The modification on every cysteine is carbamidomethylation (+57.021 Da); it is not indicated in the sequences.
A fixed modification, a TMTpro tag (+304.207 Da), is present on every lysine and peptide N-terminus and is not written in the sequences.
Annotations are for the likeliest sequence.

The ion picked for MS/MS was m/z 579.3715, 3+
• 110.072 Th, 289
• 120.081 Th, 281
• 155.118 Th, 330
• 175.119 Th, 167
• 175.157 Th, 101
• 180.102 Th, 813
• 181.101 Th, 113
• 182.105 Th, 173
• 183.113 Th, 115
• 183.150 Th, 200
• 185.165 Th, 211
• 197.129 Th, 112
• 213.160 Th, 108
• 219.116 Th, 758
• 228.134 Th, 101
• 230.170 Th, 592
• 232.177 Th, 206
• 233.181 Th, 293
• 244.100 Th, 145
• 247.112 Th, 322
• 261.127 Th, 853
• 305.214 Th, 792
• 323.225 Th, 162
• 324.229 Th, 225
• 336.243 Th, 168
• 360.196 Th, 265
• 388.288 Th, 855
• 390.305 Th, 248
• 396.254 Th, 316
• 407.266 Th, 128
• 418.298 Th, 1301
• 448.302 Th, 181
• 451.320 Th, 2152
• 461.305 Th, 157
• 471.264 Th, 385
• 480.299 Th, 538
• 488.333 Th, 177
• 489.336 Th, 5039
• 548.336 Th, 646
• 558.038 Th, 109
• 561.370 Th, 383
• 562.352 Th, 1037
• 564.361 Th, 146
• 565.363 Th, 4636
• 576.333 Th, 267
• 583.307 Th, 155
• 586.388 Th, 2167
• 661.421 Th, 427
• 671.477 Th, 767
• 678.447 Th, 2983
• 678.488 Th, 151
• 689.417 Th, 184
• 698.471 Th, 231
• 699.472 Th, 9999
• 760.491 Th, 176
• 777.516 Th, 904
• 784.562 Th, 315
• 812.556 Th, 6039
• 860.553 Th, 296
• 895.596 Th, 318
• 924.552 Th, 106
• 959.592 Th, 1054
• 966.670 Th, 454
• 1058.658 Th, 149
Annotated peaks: 699.472 = b4, 812.556 = b5, 489.336 = b2, 565.363 = y2, 678.447 = y3, 586.388 = b3, 451.320 = y1, 418.298 = b1, 959.592 = b6, 777.516 = y4, 261.127 = LM(ox) internal, 305.214 = tag ion, 671.477 = a4, 219.116 = M(ox)V-CO internal, 548.336 = y2-NH3, 661.421 = y3-NH3, 471.264 = PLLM(ox) internal, 247.112 = M(ox)V internal, 895.596 = b6-CH4SO, 784.562 = a5, 860.553 = y5-CH4SO, 360.196 = LM(ox)V internal, 390.305 = a1, 324.229 = PLL internal, 185.165 = VL-CO internal, 760.491 = y4-NH3, 1058.658 = b7, 558.038 = parent-CH4SO+++, 213.160 = VL internal, 924.552 = y5, 228.134 = LN internal
Likeliest peptide: LAPLLM(ox)VLNK, probability 0.99
Elemental formula: C68[13C]14H144N14[15N]4O19S
Calculated monoisotopic mass: 1735.0927 Da
Error: -0.0 ppm
Cleavages seen: 9 of 9
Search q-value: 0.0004
Protein match: UDP-glucose ceramide glucosyltransferase-like 1 (UGGT1, A0A9F2N2D3)
Position in protein: 980-989
Observed mass: 1735.093 Da
Residues whose order the peaks leave open: none

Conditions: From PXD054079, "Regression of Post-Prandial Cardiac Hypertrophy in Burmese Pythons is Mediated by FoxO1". Sample source (organism): Python bivittatus. Recorded for this sample: material: heart ventricle tissue; mixed: pooled feeding timepoints (TMT multiplex). Protease for the digest: trypsin. MS instrument: Q Exactive HF-X. The peak lists were processed by MaxQuant, which moves fragments of known charge to their 1+ m/z.